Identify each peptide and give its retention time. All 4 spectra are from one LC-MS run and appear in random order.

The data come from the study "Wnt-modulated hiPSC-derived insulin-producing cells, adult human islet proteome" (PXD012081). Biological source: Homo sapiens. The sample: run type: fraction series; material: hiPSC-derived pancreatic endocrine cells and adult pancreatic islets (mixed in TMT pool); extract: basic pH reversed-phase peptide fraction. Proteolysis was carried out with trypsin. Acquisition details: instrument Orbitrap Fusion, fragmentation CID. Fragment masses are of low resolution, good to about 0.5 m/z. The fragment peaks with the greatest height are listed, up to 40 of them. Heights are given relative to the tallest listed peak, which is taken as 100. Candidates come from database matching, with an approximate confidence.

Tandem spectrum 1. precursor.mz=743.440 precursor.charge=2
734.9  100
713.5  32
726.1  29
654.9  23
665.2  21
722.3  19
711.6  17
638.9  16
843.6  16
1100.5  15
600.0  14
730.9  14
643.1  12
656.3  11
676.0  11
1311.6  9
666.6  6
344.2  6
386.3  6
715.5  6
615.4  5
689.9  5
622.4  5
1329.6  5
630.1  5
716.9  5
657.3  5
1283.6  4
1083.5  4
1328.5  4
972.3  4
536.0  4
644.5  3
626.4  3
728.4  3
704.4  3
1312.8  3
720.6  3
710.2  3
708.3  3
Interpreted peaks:
mz,ion
386.3,b1
600.0,b9^2+
615.4,a3
626.4,b3-NH3
643.1,b3
656.3,b10^2+
713.5,y7-NH3
728.4,a4
734.9,parent-H2O^2+
843.6,y8
972.3,y9
1083.5,y10-NH3
1100.5,y10
1311.6,b10
1312.8,b10 iso1
Putative peptide: (+229.16)-RQEILSNAGLR (99%)
Eluted at 46.6 min

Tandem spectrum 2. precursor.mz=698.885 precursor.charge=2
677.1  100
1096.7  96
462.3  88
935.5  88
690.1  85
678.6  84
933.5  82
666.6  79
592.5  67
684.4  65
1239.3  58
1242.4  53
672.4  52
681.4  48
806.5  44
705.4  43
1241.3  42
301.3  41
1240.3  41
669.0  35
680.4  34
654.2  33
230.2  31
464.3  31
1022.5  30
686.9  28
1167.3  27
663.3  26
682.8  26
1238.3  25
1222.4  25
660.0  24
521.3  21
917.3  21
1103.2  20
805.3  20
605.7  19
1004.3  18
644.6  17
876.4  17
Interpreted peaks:
mz,ion
301.3,b1
462.3,y4
464.3,b2
521.3,b3
592.5,b4
690.1,parent-H2O^2+
705.4,b5
805.3,y7
806.5,b6
876.4,y8
933.5,y9
935.5,b7
1022.5,b8
1096.7,y10
Putative peptide: (+229.16)-AYGALTESVTR (99%)
Eluted at 60.7 min

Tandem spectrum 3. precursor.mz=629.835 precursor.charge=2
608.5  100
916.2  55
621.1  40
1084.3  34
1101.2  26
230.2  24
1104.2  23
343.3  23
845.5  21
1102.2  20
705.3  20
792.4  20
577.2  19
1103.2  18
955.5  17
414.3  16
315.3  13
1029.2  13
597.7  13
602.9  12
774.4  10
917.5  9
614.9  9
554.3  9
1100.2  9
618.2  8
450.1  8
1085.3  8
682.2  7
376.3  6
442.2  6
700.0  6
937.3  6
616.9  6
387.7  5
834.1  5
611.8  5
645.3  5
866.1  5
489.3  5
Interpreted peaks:
mz,ion
315.3,a1
343.3,b1
414.3,b2
554.3,y4
577.2,b3
621.1,parent-H2O^2+
682.2,y5
705.3,b4
774.4,b5-H2O
792.4,b5
845.5,y6
916.2,y7
937.3,b6-H2O
955.5,b6
1084.3,b7
1085.3,b7 iso1
Putative peptide: (+229.16)-IAYQSYER (99%)
Eluted at 43.0 min

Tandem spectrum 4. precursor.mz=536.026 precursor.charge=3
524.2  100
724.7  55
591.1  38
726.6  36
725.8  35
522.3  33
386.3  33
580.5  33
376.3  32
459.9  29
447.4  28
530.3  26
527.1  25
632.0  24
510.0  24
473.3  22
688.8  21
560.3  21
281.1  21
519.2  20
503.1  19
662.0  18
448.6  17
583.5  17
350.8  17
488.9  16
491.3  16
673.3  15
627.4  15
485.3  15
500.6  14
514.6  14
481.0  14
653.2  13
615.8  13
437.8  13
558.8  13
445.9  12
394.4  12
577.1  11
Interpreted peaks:
mz,ion
350.8,b2^2+
376.3,y1
386.3,b3^2+
447.4,y2
459.9,b4^2+
524.2,b5^2+
530.3,parent-H2O^3+
560.3,y3
580.5,b6^2+
Putative peptide: (+229.16)-K(+229.16)IAFQLAK(+229.16) (99%)
Eluted at 105.3 min